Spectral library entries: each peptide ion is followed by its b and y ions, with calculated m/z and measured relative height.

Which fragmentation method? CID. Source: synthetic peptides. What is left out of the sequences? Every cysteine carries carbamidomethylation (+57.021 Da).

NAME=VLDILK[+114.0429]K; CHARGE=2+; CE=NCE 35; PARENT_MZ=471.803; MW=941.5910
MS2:
  147.11	20 y1
  213.16	260 b2
  328.19	180 b3
  365.73	20 y5++
  389.25	140 y2
  422.27	80 y6++
  441.27	110 b4
  502.33	290 y3
  554.35	60 b5
  615.42	150 y4
  730.45	999 y5
  796.49	60 b6
  843.53	60 y6

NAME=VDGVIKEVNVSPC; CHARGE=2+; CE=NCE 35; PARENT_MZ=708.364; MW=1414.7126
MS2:
  272.12	10 b3
  276.10	589 y2
  363.13	639 y3
  371.19	20 b4
  462.20	20 y4
  484.28	30 b5
  527.30	10 b10++
  570.82	40 b11++
  576.24	130 y5
  601.32	20 y11++
  612.37	20 b6
  619.34	50 b12++
  658.83	30 y12++
  675.31	40 y6
  741.41	30 b7
  804.36	20 y7
  840.48	240 b8
  932.45	80 y8
  954.53	80 b9
  1045.53	80 y9
  1053.59	999 b10
  1140.63	959 b11

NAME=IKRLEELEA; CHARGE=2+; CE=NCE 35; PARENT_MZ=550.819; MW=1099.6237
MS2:
  219.10	40 y2
  242.19	20 b2
  332.18	20 y3
  385.23	30 b6++
  398.29	50 b3
  430.23	20 y7++
  441.77	260 b7++
  461.22	20 y4
  494.28	70 y8++
  506.30	999 b8++
  511.37	50 b4
  590.27	10 y5
  640.41	130 b5
  703.35	20 y6
  769.46	170 b6
  859.45	80 y7
  882.54	290 b7

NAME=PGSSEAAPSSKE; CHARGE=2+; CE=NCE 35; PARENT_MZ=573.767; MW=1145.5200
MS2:
  242.11	60 b3
  276.16	50 y2
  329.15	40 b4
  363.19	60 y3
  450.22	70 y4
  453.21	10 y9++
  458.19	150 b5
  496.73	10 y10++
  500.24	50 b11++
  525.24	50 y11++
  529.23	190 b6
  547.27	999 y5
  600.26	370 b7
  618.31	310 y6
  689.35	280 y7
  697.32	50 b8
  784.35	60 b9
  818.39	100 y8
  871.38	90 b10
  905.42	90 y9
  992.45	130 y10
  999.47	80 b11
  1049.47	120 y11

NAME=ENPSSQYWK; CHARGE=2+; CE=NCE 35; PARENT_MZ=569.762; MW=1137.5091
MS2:
  244.09	100 b2
  333.19	130 y2
  448.22	999 y7++
  496.26	140 y3
  505.24	20 y8++
  624.31	110 y4
  711.35	190 y5
  798.38	50 y6
  895.43	450 y7
  992.41	20 b8

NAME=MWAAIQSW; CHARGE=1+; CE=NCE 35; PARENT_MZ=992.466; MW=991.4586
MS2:
  318.13	60 b2
  389.16	190 b3
  420.19	170 y3
  460.20	380 b4
  533.27	120 y4
  573.29	999 b5
  604.31	70 y5
  675.35	310 y6
  701.34	919 b6
  788.38	969 b7
  861.43	30 y7